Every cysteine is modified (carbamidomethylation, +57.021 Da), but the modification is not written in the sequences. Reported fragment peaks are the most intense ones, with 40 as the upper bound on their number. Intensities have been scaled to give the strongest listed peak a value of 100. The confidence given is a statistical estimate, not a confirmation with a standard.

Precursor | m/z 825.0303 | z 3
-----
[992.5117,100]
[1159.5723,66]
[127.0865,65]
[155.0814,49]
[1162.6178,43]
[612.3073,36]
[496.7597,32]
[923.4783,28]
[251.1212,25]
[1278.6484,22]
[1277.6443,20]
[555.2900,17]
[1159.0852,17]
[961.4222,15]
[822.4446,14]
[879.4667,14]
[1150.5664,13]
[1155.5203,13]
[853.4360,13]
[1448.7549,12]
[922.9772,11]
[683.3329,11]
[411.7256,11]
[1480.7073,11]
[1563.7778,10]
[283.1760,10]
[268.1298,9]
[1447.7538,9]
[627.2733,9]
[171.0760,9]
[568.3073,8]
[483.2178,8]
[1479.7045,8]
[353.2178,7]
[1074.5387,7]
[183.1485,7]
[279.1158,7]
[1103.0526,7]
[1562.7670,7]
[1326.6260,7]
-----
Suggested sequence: MFTTAPDQVDKENEDFQESNK (weak)
Measured neutral mass: 2472.069 Da
Fragment annotation: {"961.4222": "y16^2", "279.1158": "b2", "251.1212": "a2"}

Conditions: Taxonomy: Bos taurus. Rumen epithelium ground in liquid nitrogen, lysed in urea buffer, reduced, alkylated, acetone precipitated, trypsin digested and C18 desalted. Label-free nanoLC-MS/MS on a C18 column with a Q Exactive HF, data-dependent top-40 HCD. Recorded for this sample: strain: Holstein; material: rumen epithelium. The enzyme used for digestion was trypsin. Measured on Q Exactive HF (HCD).